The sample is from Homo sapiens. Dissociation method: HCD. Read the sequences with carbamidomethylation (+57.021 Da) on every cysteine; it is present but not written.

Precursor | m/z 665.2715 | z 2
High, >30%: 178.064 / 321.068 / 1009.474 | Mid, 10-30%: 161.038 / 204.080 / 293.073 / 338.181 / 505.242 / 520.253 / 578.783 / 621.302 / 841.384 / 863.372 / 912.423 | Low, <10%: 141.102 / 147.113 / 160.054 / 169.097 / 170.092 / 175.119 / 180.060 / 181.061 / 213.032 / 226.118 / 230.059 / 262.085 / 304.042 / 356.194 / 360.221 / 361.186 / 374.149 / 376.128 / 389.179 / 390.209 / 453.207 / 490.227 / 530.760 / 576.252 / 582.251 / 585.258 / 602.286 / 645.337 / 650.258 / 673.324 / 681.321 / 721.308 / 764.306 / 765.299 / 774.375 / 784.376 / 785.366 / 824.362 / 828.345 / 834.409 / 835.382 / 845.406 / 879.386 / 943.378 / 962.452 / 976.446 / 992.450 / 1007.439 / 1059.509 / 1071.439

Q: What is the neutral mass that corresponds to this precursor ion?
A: Neutral mass = 2 × (m/z − 1.00728) = 1328.528 Da.

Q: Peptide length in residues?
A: The peptide has 11 residues.

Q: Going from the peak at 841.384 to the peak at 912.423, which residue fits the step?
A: Observed 71.039, residue mass 71.037, matched to alanine (A).

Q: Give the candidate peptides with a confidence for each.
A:
1. CCPAGYTCNVK (99%)

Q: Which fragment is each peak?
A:
| m/z | ion |
|---|---|
| 1009.47 | y9 |
| 321.07 | b2 |
| 841.38 | y7 |
| 912.42 | y8 |
| 293.07 | a2 |
| 621.30 | y5 |
| 505.24 | y9^2 |
| 520.25 | y4 |
| 226.12 | internal-PAG |
| 992.45 | y9-NH3 |
| 650.26 | internal-PAGYTC |
| 147.11 | y1 |
| 376.13 | internal-TCN |
| 374.15 | internal-CNV |
| 585.26 | y10^2 |
| 360.22 | y3 |
| 490.23 | internal-PAGYT |
| 824.36 | y7-NH3 |
| 576.25 | y10-H2O^2 |
| 389.18 | internal-PAGY |

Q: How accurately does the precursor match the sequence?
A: Theory gives m/z 665.2729; the error is then -2.0 ppm.

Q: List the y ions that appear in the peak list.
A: y1, y3, y4, y5, y7, y8, y9 and y10.

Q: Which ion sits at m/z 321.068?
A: The peak at m/z 321.068 is b2: the first 2 residues (CC), charge 1+.

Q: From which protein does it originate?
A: Progranulin (GRN, P28799), residues 481 to 491.